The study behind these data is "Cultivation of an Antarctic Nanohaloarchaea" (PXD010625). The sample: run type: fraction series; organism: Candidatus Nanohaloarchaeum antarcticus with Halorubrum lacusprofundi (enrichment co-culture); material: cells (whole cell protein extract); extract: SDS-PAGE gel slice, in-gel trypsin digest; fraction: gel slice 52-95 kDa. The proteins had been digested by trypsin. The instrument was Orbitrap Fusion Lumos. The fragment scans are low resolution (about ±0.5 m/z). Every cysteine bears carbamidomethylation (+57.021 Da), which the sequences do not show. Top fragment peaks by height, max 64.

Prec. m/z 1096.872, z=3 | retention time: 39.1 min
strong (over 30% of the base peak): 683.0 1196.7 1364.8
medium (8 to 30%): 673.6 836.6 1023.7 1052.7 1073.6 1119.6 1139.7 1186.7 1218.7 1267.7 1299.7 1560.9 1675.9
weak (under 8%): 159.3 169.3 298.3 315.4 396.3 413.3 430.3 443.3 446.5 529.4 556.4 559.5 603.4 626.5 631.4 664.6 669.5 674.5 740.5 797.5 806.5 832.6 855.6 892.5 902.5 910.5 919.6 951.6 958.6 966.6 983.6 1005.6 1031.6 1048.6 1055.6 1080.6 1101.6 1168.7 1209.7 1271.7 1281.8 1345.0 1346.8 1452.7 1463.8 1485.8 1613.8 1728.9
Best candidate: YIGPEAPTEDLIWQDPVPAGSTDYNVE(me)AVK
Match confidence: 0.70
Alternatives: YIGPEAPTEDLIWQDPVPAGSTDYNVEAVK(me) (confidence 0.10)
Observed mass: 3287.594 Da
Matched peaks for the leading candidate: 559.5 [y5]; 673.6 [y6]; 836.6 [y7]; 951.6 [y8]; 1052.7 [y9]; 1139.7 [y10]; 1196.7 [y11]; 1267.7 [y12]; 1364.8 [y13]; 683.0 [y13++]; 1463.8 [y14]; 1560.9 [y15]; 1675.9 [y16]; 902.5 [y17++]; 631.4 [b6]; 958.6 [b9]; 1073.6 [b10]; 1186.7 [b11]; 1299.7 [b12]; 1485.8 [b13]; 1613.8 [b14]; 1728.9 [b15]; 443.3 [y4-NH3]; 1346.8 [y13-H2O]; 413.3 [b4-H2O]; 1055.6 [b10-H2O]; 1168.7 [b11-H2O]; 603.4 [a6]; 1271.7 [a12]; 674.5 [y6 isotope]